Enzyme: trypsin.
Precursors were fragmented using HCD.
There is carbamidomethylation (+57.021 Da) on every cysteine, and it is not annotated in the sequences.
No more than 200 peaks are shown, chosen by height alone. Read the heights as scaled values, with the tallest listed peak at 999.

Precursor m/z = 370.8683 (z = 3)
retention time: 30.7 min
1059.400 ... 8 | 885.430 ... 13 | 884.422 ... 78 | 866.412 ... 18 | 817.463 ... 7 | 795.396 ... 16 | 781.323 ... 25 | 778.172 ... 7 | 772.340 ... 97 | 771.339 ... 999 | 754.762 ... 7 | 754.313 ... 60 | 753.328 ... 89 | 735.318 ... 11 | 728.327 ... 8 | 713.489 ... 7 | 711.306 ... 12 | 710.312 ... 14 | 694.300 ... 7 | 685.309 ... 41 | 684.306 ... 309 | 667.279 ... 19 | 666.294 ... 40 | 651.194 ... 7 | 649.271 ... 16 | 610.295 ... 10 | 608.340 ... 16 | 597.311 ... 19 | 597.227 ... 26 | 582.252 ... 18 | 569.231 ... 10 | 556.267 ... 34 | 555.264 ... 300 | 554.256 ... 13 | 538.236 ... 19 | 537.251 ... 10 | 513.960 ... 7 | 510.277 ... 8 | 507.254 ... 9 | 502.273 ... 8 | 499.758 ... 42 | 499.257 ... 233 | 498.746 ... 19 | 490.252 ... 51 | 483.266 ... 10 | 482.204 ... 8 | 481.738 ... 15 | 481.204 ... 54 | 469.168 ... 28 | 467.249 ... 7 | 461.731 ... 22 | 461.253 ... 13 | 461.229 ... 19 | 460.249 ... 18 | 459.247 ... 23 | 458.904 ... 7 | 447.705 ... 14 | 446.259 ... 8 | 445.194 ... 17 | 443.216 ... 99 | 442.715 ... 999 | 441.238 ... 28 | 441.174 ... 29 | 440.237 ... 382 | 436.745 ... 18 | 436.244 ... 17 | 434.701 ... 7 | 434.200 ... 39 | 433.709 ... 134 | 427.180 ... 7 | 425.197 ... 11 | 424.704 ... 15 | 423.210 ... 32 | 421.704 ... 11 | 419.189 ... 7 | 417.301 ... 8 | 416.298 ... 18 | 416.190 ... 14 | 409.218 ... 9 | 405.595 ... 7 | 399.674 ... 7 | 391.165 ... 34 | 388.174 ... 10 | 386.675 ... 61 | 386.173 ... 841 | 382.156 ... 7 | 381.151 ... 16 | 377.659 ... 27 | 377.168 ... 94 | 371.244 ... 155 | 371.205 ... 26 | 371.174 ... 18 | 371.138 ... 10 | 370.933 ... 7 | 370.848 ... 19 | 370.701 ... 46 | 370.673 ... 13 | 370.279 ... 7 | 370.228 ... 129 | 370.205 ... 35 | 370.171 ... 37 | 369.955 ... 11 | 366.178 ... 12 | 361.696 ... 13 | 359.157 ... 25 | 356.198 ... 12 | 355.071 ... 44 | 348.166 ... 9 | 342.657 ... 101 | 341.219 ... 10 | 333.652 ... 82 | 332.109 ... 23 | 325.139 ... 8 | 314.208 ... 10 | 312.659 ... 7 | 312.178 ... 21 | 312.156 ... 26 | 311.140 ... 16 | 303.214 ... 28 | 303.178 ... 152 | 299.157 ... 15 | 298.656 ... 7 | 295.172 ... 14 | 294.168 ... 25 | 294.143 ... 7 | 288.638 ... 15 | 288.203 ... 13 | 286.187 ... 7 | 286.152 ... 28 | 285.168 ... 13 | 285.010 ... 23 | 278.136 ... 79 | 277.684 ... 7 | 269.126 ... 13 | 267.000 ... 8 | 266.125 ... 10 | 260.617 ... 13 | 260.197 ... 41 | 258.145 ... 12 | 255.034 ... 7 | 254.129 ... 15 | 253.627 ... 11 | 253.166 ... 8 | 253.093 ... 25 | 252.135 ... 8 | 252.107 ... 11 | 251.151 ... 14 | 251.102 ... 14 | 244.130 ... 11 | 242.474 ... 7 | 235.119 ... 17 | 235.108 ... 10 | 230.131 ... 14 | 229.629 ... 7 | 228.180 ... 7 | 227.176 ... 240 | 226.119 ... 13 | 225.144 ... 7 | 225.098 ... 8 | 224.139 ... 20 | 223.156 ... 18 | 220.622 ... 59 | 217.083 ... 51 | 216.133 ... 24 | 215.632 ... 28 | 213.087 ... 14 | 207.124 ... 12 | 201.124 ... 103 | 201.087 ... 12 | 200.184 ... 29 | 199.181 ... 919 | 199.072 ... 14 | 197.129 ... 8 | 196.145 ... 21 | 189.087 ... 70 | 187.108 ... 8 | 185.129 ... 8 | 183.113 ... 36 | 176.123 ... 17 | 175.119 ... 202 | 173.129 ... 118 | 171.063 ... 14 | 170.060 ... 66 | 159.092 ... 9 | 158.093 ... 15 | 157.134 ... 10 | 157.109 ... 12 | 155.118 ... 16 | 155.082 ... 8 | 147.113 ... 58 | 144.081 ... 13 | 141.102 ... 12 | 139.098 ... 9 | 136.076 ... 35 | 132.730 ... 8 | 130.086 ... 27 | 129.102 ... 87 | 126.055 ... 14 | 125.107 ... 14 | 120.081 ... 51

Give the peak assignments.
157.109 = y1-H2O, 158.093 = y1-NH3, 173.129 = LS-CO internal, 175.119 = y1, 176.123 = y1 13C, 183.113 = LS-H2O internal, 189.087 = SE-CO internal, 199.072 = SE-H2O internal, 199.181 = a2, 200.184 = a2 13C, 201.124 = LS internal, 217.083 = SE internal, 220.622 = y3++, 225.098 = DH-CO internal, 227.176 = b2, 228.180 = b2 13C, 253.093 = DH internal, 266.125 = HQ internal, 278.136 = y4++, 285.168 = y2-H2O, 286.152 = y2-NH3, 303.178 = y2, 314.208 = LLS internal, 332.109 = SED internal, 333.652 = y5-H2O++, 342.657 = y5++, 377.168 = y6-H2O++, 377.659 = y6-NH3++, 381.151 = DHQ internal, 382.156 = DHQ internal 13C, 386.173 = y6++, 386.675 = y6++ 13C, 423.210 = y3-NH3, 433.709 = y7-H2O++, 434.200 = y7-NH3++, 434.701 = y7-NH3++ 13C, 440.237 = y3, 441.238 = y3 13C, 442.715 = y7++, 443.216 = y7++ 13C, 445.194 = LSED internal, 469.168 = SEDH internal, 490.252 = y8-H2O++, 499.257 = y8++, 499.758 = y8++ 13C, 537.251 = y4-H2O, 538.236 = y4-NH3, 555.264 = y4, 556.267 = y4 13C, 666.294 = y5-H2O, 667.279 = y5-NH3, 684.306 = y5, 685.309 = y5 13C, 753.328 = y6-H2O, 754.313 = y6-NH3, 771.339 = y6, 772.340 = y6 13C, 866.412 = y7-H2O, 884.422 = y7, 885.430 = y7 13C

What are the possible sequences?
#1 LLLSEDHQR (99%)